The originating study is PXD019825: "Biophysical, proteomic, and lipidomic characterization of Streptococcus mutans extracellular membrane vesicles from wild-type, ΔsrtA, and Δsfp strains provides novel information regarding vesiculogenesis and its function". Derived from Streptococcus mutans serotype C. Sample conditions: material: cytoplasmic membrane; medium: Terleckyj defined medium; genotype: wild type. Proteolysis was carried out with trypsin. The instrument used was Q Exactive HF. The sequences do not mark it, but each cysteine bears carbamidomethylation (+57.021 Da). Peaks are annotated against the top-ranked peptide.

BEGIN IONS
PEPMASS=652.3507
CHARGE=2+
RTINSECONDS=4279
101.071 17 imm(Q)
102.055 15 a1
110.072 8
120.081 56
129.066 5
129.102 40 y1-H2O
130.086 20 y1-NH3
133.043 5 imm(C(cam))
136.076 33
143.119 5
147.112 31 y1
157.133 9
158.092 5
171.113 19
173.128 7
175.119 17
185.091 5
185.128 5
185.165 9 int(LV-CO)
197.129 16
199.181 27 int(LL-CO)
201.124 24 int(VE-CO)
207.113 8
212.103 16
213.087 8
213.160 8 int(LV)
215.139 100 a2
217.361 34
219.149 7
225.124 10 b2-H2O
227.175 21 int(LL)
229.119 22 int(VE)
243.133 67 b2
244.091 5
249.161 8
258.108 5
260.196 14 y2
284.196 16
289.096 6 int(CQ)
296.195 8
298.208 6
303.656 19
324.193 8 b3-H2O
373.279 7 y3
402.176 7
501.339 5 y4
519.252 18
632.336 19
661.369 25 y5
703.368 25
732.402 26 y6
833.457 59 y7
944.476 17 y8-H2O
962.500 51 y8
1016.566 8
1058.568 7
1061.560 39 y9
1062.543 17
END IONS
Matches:
* ELVETACQLLK: 0.99
Mods: only the fixed ones
Monoisotopic mass: 1302.6853 Da
Precursor error: +1.2 ppm
Share of listed intensity explained: 61%
Backbone bonds with an ion: 9 of 10
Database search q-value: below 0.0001
Taxon: Streptococcus mutans